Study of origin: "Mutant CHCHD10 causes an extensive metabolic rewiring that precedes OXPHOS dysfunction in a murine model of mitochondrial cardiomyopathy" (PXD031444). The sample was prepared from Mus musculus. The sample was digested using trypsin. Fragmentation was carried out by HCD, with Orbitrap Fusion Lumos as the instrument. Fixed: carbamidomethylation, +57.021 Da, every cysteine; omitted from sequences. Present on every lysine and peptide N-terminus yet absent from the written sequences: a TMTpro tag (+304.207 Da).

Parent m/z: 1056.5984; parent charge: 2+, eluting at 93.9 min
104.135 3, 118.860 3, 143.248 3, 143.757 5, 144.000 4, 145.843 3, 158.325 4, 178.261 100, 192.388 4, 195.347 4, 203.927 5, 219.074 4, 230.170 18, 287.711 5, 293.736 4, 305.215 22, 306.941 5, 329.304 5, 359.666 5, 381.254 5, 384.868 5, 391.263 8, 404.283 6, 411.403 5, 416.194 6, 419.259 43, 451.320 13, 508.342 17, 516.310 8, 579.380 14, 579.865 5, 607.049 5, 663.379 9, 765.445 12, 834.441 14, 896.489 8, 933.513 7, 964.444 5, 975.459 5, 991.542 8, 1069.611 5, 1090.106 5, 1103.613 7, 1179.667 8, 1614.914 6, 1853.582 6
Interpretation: NPFGNVGLLMGEAGK
Probability: 99%
Modifications: only the fixed ones; Calculated mass: 2111.1694 Da; Intensity explained: 43%; Cleavages seen: 11 of 14; Protein: Very long-chain specific acyl-CoA dehydrogenase, mitochondrial (Acadvl, P50544); Residues: 494-508
Fragment annotation:
305.215  whole tag
391.263  a1
416.194  internal PFGN
419.259  b1
451.320  y1
508.342  y2
516.310  b2
579.380  y3
663.379  b3
765.445  y5
834.441  b5
896.489  y6
933.513  b6
1103.613  b8
1179.667  y9